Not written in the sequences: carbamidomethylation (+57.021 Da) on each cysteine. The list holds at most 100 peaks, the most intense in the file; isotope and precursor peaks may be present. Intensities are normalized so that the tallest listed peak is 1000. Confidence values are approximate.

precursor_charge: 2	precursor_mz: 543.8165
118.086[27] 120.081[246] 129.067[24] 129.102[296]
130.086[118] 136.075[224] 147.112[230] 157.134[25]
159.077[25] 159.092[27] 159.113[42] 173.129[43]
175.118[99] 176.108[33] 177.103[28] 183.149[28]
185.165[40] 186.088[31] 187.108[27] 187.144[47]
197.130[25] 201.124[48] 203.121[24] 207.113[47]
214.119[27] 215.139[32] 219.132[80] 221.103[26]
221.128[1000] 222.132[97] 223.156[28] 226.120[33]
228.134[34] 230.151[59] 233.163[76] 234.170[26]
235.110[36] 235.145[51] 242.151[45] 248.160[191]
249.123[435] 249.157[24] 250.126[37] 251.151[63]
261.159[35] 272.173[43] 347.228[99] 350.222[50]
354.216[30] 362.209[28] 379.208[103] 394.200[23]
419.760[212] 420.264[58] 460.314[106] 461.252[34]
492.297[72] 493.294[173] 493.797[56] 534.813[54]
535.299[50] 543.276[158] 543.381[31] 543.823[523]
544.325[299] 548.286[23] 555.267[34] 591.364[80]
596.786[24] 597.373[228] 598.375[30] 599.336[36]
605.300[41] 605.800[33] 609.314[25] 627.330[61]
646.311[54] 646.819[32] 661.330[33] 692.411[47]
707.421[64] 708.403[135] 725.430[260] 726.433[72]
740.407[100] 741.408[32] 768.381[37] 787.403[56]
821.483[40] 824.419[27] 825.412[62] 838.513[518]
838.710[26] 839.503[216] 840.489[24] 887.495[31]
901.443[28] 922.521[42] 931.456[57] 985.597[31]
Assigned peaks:
147.11 y1 +K
248.16 y2 +T
347.23 y3 +V
460.31 y4 +L
597.37 y5 +H
725.43 y6 +Q
838.51 y7 +L
419.76 y7++
493.29 y8++ +F
249.12 b2 +TF
362.21 b3 +L
627.33 b5 +QH
740.41 b6 +L
129.10 y1-H2O
130.09 y1-NH3
230.15 y2-H2O
707.42 y6-H2O
708.40 y6-NH3
354.22 y6-H2O++
609.31 b5-H2O
922.52 b8-H2O
221.13 a2
534.81 parent-H2O++
173.13 internal VT-CO
201.12 internal VT
223.16 internal HL-CO
233.16 internal FL-CO
242.15 internal LQ
251.15 internal HL
261.16 internal FL
379.21 internal LQH
120.08 immonium F
222.13 a2 isotope
250.13 b2 isotope
420.26 y7++ isotope
493.80 y8++ isotope
598.38 y5 isotope
726.43 y6 isotope
741.41 b6 isotope
Peptide: TFLQHLVTK
Confidence in the match: 99%
Mods: none
Molecular formula: C51H83N13O13
Theoretical neutral mass: 1085.6233 Da
Error: -4.5 ppm
Explained intensity: 61%
Backbone bonds with an ion: 8 of 8
Precursor neutral mass: 1085.618 Da

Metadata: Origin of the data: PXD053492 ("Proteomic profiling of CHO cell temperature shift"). The origin of the sample is Cricetulus griseus. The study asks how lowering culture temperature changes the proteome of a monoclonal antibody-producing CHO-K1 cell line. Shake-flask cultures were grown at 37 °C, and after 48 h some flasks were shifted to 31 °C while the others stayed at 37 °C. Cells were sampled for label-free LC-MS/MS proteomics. The sample: strain: CHO-K1 (monoclonal antibody producing); material: cells; medium: SFM-II; treatment: 37 °C (no shift). Proteins were proteolysed with trypsin. Data were collected with HCD fragmentation on Orbitrap Eclipse.